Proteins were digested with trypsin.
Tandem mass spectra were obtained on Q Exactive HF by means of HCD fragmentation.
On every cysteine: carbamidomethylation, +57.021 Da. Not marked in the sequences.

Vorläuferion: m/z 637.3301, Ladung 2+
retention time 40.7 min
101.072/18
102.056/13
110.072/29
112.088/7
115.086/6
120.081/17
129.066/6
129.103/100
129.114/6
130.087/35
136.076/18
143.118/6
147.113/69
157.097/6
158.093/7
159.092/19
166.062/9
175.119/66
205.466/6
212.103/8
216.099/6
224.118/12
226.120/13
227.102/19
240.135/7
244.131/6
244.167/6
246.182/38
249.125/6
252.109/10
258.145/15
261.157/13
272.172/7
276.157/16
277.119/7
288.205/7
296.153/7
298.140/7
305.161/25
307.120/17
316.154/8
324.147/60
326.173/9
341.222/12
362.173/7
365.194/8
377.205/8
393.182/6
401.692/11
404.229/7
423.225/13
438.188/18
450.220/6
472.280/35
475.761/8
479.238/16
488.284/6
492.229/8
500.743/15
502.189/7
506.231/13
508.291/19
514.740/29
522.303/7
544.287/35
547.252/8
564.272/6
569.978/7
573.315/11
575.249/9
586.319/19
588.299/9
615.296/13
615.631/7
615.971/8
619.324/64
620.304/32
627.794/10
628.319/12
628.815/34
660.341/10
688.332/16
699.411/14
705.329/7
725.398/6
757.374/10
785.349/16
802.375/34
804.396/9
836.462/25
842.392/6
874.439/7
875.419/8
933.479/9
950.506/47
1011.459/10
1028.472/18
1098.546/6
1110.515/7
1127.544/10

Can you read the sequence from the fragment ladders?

Precursor: m/z 637.3301; charge: 2+; neutral mass: 1272.646 Da.

y ladder (C-terminus first), start = water + proton (19.018):
y1 147.113: +128.095 = K
y2 246.182: +99.069 = V
y4 472.280: +226.098 = a gap that may be E + P (this step gives no order)
y5 586.319: +114.039 = N
y6 699.411: +113.092 = L/I
y7 836.462: +137.051 = H
y8 950.506: +114.044 = N
Subtract the last y ion from the whole peptide (MH+): 323.15 = a gap that may be H + W (this step gives no order)

b ions read from the N-terminal end; the starting point is a proton (1.007):
b2 324.147: +323.140 = a gap that may be H + W (this step gives no order)
b3 438.188: +114.041 = N
b4 575.249: +137.061 = H
b5 688.332: +113.083 = L/I
b6 802.375: +114.043 = N
b8 1028.472: +226.097 = a gap that may be E + P (this step gives no order)
b9 1127.544: +99.072 = V
Step from the last b ion to MH+ less water: 128.10 = K

These steps get as far as [323.140 Da]NHLN[226.097 Da]VK, leaving the gaps open. Each L may be isoleucine.

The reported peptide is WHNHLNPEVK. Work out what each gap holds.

Gap 323.140 -> WH (323.138)
Gap 226.097 -> PE (226.095)
Calculated mass 1272.636 Da; observed 1272.646 Da.

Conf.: high, 99%
Interpreted peaks: immonium E = 102.056 | immonium H = 110.072 | y1-H2O = 129.103 | y1-NH3 = 130.087 | y1 = 147.113 | immonium W = 159.092 | internal NP = 212.103 | internal PE = 227.102 | y2 = 246.182 | internal HN = 252.109 | a2 = 296.153 | b2 = 324.147 | internal PEV = 326.173 | internal NHL = 365.194 | b6-NH3++ = 393.182 | b6++ = 401.692 | b3 = 438.188 | b7++ = 450.220 | y4 = 472.280 | y8++ = 475.761 | internal NHLN = 479.238 | b8-NH3++ = 506.231 | b8++ = 514.740 | y9++ = 544.287 | a4 = 547.252 | b9++ = 564.272 | b4 = 575.249 | y5 = 586.319 | prec-H2O++ = 628.319 | prec-NH3++ = 628.815 | a5 = 660.341 | b5 = 688.332 | y6 = 699.411 | b6-NH3 = 785.349 | b6 = 802.375 | y7 = 836.462 | y8-NH3 = 933.479 | y8 = 950.506 | b8-NH3 = 1011.459 | b8 = 1028.472 | b9-NH3 = 1110.515 | b9 = 1127.544